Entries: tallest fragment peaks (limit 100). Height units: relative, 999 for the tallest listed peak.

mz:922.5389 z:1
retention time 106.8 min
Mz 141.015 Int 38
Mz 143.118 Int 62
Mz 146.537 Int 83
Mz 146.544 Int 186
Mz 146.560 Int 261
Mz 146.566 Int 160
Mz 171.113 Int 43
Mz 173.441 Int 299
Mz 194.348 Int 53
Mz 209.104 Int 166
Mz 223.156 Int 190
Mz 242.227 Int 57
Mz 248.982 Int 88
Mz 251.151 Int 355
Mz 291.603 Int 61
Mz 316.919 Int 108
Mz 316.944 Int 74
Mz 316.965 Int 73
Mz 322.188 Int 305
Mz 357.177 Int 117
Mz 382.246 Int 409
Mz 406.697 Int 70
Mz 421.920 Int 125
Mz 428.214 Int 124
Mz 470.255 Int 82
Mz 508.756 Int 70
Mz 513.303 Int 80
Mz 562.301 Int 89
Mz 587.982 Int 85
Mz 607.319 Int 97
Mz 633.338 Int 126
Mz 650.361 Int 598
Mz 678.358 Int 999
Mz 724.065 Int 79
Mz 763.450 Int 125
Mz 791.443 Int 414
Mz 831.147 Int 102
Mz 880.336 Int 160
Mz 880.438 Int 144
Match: NLEAIHII, low; else GIADLAHLL, very low
Different peptides fit this precursor.
Measured neutral mass: 921.532 Da
Ion assignments (first sequence):
m/z 678.36: b(6)+
m/z 650.36: a(6)+
m/z 791.44: b(7)+
m/z 382.25: y(3)+
m/z 322.19: int AIH
m/z 763.45: a(7)+
m/z 428.21: b(4)+
m/z 357.18: b(3)+

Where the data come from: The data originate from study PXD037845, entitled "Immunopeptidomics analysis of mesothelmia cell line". The sample under study is from Homo sapiens. HLA class I immunopeptidome of a patient-derived epithelioid mesothelioma cell line, explored to find candidate tumor antigens (cancer testis antigens, endogenous retrovirus-derived and modified peptides) for vaccines. HLA-I peptides were immunoprecipitated from one cell line and fractionated into 10 pooled RP-HPLC fractions, each analysed by LC-MS/MS. The experiment did not involve protease digestion of the sample. The peptides were measured on Orbitrap Fusion.